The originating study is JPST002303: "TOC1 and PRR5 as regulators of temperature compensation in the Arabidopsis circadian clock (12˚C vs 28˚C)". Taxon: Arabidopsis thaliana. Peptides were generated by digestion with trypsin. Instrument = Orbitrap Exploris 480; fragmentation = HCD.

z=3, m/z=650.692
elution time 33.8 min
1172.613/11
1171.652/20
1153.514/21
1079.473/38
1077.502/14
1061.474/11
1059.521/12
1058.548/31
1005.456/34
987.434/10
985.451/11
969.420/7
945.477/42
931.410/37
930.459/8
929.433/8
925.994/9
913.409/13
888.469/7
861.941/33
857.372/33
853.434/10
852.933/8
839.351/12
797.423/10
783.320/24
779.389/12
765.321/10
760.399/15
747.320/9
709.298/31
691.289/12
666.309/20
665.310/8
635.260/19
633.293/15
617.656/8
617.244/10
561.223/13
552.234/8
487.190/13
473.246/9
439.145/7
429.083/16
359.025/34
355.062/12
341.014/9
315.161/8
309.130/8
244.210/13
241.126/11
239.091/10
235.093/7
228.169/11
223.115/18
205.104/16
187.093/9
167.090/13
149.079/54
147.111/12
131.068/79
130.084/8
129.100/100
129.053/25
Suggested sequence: VKEGDHIIIGQC[Carbamidomethyl]RPLSK 0.70 or VKEGDHLIIGQC[Carbamidomethyl]RPLSK 0.30
I/L variants: identical fragment masses.
Labelled peaks, assuming the first: 129.100 (y1-H2O); 130.084 (y1-NH3); 147.111 (y1); 228.169 (b2); 473.246 (y8 2+); 666.309 (b6); 760.399 (y6); 779.389 (b7); 797.423 (y14 2+); 852.933 (y15-H2O 2+); 853.434 (y15-NH3 2+); 861.941 (y15 2+); 888.469 (y7); 925.994 (y16 2+); 945.477 (y8); 1058.548 (y9); 1171.652 (y10); 1172.613 (b11-H2O)